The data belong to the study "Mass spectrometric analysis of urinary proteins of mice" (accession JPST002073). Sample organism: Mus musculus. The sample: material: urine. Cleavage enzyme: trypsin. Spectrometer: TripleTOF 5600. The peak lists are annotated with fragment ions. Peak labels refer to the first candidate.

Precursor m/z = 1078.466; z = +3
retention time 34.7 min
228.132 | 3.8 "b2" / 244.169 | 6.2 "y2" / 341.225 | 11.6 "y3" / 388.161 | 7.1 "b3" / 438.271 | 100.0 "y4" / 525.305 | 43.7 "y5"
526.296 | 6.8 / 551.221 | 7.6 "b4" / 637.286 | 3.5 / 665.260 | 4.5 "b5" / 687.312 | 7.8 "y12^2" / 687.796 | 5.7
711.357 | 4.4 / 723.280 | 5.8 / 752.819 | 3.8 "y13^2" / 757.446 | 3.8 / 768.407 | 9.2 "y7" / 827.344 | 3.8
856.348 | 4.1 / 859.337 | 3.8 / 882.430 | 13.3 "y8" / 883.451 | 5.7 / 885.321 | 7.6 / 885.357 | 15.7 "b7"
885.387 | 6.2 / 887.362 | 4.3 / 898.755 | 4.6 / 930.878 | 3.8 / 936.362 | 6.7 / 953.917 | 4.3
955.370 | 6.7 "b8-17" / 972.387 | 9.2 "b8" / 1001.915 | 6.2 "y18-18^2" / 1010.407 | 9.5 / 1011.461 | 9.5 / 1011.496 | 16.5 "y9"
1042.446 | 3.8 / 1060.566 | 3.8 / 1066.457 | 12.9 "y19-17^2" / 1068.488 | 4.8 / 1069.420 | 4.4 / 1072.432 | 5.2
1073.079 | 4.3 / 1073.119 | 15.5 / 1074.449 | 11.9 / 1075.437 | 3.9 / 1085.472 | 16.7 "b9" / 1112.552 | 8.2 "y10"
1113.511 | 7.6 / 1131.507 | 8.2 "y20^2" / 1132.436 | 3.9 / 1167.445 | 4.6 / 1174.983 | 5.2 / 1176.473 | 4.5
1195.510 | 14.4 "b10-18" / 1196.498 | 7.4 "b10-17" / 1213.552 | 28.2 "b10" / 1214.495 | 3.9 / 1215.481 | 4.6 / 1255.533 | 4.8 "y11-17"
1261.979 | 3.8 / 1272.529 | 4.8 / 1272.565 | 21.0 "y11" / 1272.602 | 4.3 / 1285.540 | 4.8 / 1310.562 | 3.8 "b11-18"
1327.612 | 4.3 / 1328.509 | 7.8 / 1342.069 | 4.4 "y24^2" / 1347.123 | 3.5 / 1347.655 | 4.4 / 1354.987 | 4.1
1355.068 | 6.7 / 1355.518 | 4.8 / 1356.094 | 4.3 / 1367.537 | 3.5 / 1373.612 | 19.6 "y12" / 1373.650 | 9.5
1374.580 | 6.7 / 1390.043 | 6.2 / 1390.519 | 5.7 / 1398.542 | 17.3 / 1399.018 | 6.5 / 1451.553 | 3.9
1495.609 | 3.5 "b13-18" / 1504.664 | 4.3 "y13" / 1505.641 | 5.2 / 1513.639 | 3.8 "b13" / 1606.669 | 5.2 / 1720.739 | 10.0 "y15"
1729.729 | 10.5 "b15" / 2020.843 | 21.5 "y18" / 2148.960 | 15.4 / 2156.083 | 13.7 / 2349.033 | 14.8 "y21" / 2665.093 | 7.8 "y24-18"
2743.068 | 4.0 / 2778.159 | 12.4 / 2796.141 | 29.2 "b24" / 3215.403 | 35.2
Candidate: VQC(cam)YNGYSLQN(deam)GQDTMTC(cam)TENGWSPPPK (prob. 65%) / VQC(cam)YNGYSLQNGQ(deam)DTMTC(cam)TENGWSPPPK (prob. 30%)
Localization is not certain.